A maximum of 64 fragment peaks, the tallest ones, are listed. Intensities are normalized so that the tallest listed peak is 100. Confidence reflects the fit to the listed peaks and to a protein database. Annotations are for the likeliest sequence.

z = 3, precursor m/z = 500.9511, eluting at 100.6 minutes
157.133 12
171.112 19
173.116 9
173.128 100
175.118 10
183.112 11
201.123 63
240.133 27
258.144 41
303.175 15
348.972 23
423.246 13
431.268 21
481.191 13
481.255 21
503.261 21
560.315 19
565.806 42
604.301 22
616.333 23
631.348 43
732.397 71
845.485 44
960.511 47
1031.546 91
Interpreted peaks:
173.128 int VT-CO
1031.546 y(9)
732.397 y(6)
201.123 int VT
960.511 y(8)
845.485 y(7)
631.348 y(5)
565.806 y(10)(2+)
258.144 int GVT
240.133 int GVT-H2O
616.333 y(11)(2+)
431.268 y(3)
560.315 y(4)
171.112 b(2)
423.246 y(7)(2+)
183.112 int VT-H2O
Potential peptides:
1) LGVTVADLTAEQRK: 99%
Elemental formula: C64H113N19O22
Explained intensity: 82%
Source protein: Probable periplasmic serine endoprotease DegP-like (mucD, G3XD20)
Order taken from the database: L1-G2, Q12-K14

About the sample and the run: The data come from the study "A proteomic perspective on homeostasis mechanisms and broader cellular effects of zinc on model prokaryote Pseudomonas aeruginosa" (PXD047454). Sample organism: Pseudomonas aeruginosa PAO1. Conditions of this sample: material: cells; medium: M9 minimal medium; time: 16 h (mid-log phase). Digestion was done with trypsin. For these measurements the instrument was Q Exactive.